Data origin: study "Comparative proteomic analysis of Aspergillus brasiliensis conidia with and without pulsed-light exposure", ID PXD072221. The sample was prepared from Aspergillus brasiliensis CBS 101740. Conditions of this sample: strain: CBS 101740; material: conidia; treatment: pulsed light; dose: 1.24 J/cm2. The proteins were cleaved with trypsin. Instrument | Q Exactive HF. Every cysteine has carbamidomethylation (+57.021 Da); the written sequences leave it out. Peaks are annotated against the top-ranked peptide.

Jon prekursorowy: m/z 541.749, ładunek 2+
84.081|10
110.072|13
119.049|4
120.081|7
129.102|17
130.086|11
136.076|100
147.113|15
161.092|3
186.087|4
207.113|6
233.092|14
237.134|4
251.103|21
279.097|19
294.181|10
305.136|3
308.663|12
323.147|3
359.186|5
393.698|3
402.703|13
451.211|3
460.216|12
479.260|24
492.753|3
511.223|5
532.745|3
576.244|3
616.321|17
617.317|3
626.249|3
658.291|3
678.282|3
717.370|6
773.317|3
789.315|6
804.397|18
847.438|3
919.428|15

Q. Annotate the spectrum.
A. 84.081: imm K-NH3, 110.072: imm H, 120.081: imm F, 129.102: y1-H2O, 130.086: y1-NH3, 136.076: imm Y, 147.113: y1, 186.087: internal GQ, 251.103: a2, 279.097: b2, 294.181: y2, 308.663: y5²⁺, 323.147: internal HGQ, 359.186: y6²⁺, 393.698: y7-H2O²⁺, 402.703: y7²⁺, 451.211: y8-H2O²⁺, 460.216: y8²⁺, 479.260: y4, 532.745: p-H2O²⁺, 616.321: y5, 717.370: y6, 789.315: b7, 804.397: y7, 919.428: y8

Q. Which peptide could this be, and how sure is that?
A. YDSTHGQFK, 99%

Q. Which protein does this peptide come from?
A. Glyceraldehyde-3-phosphate dehydrogenase (ASPBRDRAFT_196232, A0A1L9UKG1), residues 48 to 56.

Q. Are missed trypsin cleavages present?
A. There are none.

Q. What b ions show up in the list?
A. b2 and b7.

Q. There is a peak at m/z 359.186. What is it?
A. The ion y6²⁺ accounts for m/z 359.186: the last 6 residues (THGQFK), charge 2+.